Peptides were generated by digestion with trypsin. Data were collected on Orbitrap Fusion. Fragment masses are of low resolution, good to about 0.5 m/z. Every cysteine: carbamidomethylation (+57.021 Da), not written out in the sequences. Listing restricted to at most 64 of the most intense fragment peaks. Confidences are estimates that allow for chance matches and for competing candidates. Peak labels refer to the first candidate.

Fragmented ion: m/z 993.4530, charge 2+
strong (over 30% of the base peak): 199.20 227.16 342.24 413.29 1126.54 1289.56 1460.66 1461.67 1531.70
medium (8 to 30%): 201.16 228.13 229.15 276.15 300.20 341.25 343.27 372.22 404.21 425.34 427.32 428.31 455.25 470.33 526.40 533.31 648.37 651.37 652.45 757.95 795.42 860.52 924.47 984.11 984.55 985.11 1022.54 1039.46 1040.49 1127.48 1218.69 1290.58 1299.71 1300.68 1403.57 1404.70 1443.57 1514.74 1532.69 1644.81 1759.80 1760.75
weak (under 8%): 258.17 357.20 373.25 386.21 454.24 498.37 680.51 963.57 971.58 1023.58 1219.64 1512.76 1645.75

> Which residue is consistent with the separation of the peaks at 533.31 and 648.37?
Gap of 115.06 observed, consistent with residue mass 115.03 for aspartate (D).

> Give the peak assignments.
276.15 y2 +EK, 404.21 y3 +Q, 533.31 y4 +E, 648.37 y5 +D, 795.42 y6 +F, 924.47 y7 +E, 1039.46 y8 +D, 1126.54 y9 +S, 1289.56 y10 +Y, 1403.57 y11 +N, 1460.66 y12 +G, 1531.70 y13 +A, 1644.81 y14 +L, 1759.80 y15 +D, 227.16 b2 +LI, 342.24 b3 +D, 455.25 b4 +L, 526.40 b5 +A, 860.52 b8 +GNY, 258.17 y2-18, 386.21 y3-18, 1022.54 y8-17, 1443.57 y12-17, 1514.74 y13-17, 680.51 b7-17, 199.20 a2, 427.32 a4, 498.37 a5, 984.55 prec-18^2, 1023.58 y8-17 13C, 1040.49 y8 13C, 1127.48 y9 13C, 1290.58 y10 13C, 1404.70 y11 13C, 1461.67 y12 13C, 1532.69 y13 13C, 1645.75 y14 13C, 1760.75 y15 13C

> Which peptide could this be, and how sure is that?
  LIDLAGNYSDEFDEQEK: very strong, 99%

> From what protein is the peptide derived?
Lysine--tRNA ligase (lysS, A9A261), residues 429 to 445.